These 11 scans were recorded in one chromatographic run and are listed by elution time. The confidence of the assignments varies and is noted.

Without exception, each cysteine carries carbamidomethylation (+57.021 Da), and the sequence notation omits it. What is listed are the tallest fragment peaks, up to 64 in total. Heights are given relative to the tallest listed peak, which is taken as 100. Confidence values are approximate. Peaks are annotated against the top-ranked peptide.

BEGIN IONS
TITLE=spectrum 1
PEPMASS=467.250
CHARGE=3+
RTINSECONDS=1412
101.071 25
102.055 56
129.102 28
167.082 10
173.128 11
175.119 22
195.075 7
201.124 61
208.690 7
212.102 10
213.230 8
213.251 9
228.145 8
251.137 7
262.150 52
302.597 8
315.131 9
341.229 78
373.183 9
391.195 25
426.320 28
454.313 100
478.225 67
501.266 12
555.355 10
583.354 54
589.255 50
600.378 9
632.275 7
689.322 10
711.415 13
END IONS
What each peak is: 175.119 (y(1)), 228.145 (b(2)), 341.229 (b(3)), 426.320 (a(4)), 454.313 (b(4))
Proposed peptide: RALLCDM[Oxidation]LVHR
P(correct): 30%
Could also be: none of these - 70%

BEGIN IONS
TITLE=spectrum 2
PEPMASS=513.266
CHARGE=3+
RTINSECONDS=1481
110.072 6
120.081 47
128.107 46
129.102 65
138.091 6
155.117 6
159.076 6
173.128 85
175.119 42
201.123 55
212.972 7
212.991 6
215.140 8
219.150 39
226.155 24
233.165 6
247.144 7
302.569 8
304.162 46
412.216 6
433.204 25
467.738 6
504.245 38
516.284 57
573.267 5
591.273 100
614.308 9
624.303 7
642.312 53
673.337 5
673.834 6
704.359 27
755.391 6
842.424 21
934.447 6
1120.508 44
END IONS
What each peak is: none made
Proposed peptide: unassigned

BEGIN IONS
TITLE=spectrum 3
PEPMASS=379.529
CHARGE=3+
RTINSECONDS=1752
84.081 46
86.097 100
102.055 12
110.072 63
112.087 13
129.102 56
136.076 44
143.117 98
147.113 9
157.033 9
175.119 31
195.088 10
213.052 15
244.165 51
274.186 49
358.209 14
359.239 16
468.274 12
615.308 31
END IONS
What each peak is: none made
Proposed peptide: not identified

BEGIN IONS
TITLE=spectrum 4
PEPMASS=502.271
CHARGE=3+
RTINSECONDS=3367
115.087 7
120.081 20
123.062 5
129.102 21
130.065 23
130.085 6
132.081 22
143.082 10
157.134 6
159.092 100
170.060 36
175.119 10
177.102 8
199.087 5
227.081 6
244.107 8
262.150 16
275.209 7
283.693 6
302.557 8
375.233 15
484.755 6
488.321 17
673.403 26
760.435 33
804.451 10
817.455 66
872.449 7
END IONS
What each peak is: 175.119 (y(1)), 262.150 (y(2)), 375.233 (y(3))
Proposed peptide: AVGGATSIVTDTGLSR
P(correct): 45%
Could also be: none of these - 55%

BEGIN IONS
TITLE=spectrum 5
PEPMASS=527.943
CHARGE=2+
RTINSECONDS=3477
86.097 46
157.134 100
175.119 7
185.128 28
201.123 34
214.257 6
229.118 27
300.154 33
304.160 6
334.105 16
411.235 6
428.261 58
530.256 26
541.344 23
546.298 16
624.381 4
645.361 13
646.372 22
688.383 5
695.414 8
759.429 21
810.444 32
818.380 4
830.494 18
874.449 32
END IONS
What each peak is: none made
Proposed peptide: none found

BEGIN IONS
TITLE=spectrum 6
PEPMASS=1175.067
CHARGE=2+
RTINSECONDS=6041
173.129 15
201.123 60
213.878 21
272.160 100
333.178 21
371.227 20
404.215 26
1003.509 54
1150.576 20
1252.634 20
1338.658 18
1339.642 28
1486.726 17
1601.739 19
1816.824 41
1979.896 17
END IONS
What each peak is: 173.129 (a(2)), 201.123 (b(2)), 272.160 (b(3)), 333.178 (y(3)), 371.227 (b(4)), 404.215 (y(4)), 1003.509 (y(11)), 1150.576 (y(12)), 1338.658 (y(14))
Proposed peptide: TVAVYSQDFSTFGGSLGEVAGEK
P(correct): 90%
Could also be: none close

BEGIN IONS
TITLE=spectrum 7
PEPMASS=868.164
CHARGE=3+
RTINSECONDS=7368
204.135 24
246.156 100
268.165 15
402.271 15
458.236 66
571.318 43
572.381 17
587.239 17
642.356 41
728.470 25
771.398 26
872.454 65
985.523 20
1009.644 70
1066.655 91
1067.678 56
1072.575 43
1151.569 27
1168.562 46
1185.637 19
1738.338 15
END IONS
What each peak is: none made
Proposed peptide: no reliable match
Some peaks fit a peptide that may have been co-isolated: GADAGSQPVSAPLPAVISITEALPDAR (3+), giving 246.156 (y(2)), 458.236 (y(4)), 571.318 (y(5)), 587.239 (b(7)), 642.356 (y(6)), 771.398 (y(7)), 1151.569 (b(13))

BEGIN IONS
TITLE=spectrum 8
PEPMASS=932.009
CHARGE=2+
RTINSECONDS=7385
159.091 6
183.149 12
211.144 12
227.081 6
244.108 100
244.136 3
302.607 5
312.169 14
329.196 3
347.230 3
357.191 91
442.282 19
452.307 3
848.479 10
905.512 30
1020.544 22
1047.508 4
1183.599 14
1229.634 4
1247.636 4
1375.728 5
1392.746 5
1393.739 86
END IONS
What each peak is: 159.091 (imm W), 183.149 (int(IP-28)), 211.144 (int(IP)), 244.108 (b(2)), 329.196 (a(3)), 347.230 (y(3)), 357.191 (b(3)), 848.479 (y(7)), 905.512 (y(8)), 1375.728 (y(12)-17), 1392.746 (y(12)), 1393.739 (y(12) M+1)
Proposed peptide: WGLIPLYNGPQIYTVK picked at isotope +1
P(correct): 80%
Could also be: none of these - 20%

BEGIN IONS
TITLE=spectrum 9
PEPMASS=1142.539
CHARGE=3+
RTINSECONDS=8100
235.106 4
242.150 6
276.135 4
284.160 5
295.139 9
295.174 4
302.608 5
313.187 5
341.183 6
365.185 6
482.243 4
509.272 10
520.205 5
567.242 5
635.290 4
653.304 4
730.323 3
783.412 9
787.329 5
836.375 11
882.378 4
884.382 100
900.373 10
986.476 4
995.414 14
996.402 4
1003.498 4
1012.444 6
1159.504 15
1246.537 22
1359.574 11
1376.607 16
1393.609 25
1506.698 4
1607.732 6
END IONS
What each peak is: none made
Proposed peptide: no reliable match

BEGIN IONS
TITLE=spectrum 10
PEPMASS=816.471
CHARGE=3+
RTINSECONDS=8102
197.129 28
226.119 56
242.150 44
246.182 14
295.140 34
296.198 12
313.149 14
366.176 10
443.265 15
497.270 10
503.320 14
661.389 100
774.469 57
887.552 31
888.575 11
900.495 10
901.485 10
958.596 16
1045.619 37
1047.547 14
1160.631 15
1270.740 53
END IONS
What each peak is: none made
Proposed peptide: unknown

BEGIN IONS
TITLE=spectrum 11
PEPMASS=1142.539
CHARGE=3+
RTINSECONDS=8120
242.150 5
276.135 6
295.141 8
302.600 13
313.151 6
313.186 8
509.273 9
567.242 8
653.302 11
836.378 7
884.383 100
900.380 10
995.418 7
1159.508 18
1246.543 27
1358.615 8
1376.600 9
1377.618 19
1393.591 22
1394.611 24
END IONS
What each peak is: none made
Proposed peptide: unidentified

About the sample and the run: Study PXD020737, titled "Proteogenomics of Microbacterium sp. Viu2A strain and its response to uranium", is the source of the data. Organism: Microbacterium sp. Shotgun proteomics of the bacterium Microbacterium sp. Viu2A exposed to 10 µM uranyl nitrate versus an unexposed control. Cells were sampled 30 min, 4 h and 24 h after exposure, and proteins were identified against a database derived from the strain's complete genome. The sample: strain: Viu2A. Digestion enzyme: trypsin. Mass spectrometer used: Q Exactive HF.